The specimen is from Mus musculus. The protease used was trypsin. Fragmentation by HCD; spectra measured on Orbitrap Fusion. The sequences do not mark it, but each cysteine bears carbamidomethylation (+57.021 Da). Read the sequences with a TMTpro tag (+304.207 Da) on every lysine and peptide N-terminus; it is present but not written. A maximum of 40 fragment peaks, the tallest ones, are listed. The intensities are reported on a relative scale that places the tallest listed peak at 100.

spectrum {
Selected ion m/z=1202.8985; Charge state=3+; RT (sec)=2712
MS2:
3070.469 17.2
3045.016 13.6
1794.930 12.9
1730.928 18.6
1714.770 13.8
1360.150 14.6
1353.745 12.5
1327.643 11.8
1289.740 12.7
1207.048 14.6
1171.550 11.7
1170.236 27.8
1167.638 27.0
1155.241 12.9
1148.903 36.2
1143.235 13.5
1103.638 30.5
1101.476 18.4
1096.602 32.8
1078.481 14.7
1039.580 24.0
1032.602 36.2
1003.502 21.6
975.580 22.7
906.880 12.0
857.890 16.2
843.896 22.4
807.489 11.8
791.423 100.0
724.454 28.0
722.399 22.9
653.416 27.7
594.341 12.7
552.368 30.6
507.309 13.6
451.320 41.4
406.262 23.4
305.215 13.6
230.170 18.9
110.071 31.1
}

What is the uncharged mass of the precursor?
It comes to 3605.674 Da, via (m/z − 1.00728) × 3.

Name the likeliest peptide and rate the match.
1. TTSQS(ph)PDAQASCGHPQTDSVAGPAM(ox)ATTK (confidence 99%)

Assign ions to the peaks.
110.071: imm H; 305.215: whole tag; 406.262: b1; 451.320: y1; 507.309: b2; 552.368: y2; 594.341: b3; 653.416: y3; 722.399: b4; 724.454: y4; 791.423: b5-H3PO4; 807.489: y5-CH4SO; 857.890: b14-H3PO4++; 906.880: b14++; 975.580: y7-CH4SO; 1003.502: b7-H3PO4; 1032.602: y8-CH4SO; 1039.580: y7; 1078.481: b18-H3PO4++; 1096.602: y8; 1101.476: b7; 1103.638: y9-CH4SO; 1167.638: y9; 1170.236: parent-H3PO4+++; 1207.048: b21-H3PO4++; 1289.740: y11-CH4SO; 1353.745: y11; 1714.770: b14-H3PO4; 1730.928: y15-CH4SO; 1794.930: y15